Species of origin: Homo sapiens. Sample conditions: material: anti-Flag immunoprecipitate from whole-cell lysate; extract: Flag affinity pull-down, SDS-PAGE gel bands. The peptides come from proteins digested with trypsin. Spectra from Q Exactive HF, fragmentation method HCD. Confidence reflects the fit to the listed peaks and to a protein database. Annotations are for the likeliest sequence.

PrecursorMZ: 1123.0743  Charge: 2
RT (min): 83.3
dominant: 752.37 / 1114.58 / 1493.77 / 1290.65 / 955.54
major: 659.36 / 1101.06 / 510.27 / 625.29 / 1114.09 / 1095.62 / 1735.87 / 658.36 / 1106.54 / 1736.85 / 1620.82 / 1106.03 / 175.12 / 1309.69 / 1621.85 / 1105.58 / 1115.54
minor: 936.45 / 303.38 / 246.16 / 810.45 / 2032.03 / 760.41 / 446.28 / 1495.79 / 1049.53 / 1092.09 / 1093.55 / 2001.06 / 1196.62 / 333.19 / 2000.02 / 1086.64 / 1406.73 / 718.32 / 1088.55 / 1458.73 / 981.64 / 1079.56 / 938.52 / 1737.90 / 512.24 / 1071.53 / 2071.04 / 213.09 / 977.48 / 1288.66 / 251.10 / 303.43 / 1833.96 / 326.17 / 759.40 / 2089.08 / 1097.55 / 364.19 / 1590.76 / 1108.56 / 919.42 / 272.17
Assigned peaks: 175.12 (y1), 510.27 (y4), 625.29 (y5), 752.37 (b6), 919.42 (b8-NH3), 936.45 (b8), 1049.53 (b9), 1196.62 (b10), 1309.69 (b11), 1406.73 (b12), 1493.77 (y13), 1590.76 (y14-H2O), 1620.82 (b14), 1735.87 (b15), 1736.85 (y15), 2032.03 (y18), 2071.04 (b18)
First choice: [Carbamidomethyl]-RPTPQDSPIFLPVDDTSFR (confidence 80%)